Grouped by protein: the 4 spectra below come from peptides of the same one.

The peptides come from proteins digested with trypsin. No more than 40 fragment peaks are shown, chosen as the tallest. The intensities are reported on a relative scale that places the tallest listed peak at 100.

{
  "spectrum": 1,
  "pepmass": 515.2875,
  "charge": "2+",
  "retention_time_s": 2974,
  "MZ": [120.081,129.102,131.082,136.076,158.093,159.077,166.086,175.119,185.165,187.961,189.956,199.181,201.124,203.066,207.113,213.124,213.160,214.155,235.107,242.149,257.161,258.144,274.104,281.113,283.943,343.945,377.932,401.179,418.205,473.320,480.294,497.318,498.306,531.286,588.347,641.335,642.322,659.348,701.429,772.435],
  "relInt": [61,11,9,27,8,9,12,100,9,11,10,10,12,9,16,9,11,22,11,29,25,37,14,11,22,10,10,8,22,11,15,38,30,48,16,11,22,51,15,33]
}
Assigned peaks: y1 (175.119), y5 (659.348), y4 (531.286), b3 (258.144), y6 (772.435), int. LQ (242.149), y3 (418.205), y5-17 (642.322), int. LQ-28 (214.155), y5-18 (641.335), y1-17 (158.093), y3-17 (401.179)
Hits:
#1 SGLLQIQDR [secure, 99%]

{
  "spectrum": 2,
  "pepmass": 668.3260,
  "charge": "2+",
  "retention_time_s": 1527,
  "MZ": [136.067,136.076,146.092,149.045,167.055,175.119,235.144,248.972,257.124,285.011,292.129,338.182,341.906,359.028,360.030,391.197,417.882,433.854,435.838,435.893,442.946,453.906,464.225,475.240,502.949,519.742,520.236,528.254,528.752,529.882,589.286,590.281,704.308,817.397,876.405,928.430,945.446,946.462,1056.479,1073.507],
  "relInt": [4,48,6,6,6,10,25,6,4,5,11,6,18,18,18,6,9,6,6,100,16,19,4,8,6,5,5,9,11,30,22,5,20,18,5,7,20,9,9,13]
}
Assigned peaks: immonium Y (136.076), a2 (235.144), y4 (589.286), y7 (945.446), y5 (704.308), y6 (817.397), y8 (1073.507), y8-17^2+ (528.752), int. YQ (292.129), y1 (175.119), y8-18^2+ (528.254), y8-17 (1056.479), y3 (475.240), y7-17 (928.430), y2 (338.182), b3 (391.197), y7-18^2+ (464.225), int. QQ (257.124)
Hits:
#1 VYQQIDNHYR [secure, 99%]

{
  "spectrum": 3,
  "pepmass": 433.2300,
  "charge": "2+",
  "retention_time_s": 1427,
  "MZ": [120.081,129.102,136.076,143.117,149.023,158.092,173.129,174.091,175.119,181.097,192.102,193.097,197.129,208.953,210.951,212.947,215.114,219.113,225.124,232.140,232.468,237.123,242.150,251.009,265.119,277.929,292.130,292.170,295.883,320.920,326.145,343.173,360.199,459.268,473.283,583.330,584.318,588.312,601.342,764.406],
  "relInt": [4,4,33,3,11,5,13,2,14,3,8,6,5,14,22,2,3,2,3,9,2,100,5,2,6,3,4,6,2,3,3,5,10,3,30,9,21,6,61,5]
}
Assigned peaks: a2 (237.123), y5 (601.342), immonium Y (136.076), y4 (473.283), y5-17 (584.318), y1 (175.119), y3 (360.199), y2 (232.140), b2 (265.119), y1-17 (158.092), y6 (764.406), y3-17 (343.173), int. QL (242.150), int. YQ (292.130), y2-17 (215.114)
Hits:
#1 TYQLQGR [secure, 99%]

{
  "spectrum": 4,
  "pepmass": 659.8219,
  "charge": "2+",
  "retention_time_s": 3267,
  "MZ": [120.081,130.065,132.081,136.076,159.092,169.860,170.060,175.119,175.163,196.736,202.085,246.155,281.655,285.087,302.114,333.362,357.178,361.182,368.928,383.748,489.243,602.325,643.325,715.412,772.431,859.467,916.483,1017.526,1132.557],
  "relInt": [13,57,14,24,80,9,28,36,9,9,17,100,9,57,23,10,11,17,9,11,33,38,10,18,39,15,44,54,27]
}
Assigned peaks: y2 (246.155), immonium W (159.092), y10 (1017.526), y9 (916.483), y7 (772.431), y5 (602.325), y1 (175.119), y4 (489.243), y11 (1132.557), b2 (302.114), y6 (715.412), y3 (361.182), y8 (859.467), int. IQD (357.178)
Hits:
#1 WDTGSGIIQDAR [secure, 99%]

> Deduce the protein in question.
Outer dynein arm heavy chain beta (PTSG_09910, F2UNH5, Salpingoeca rosetta).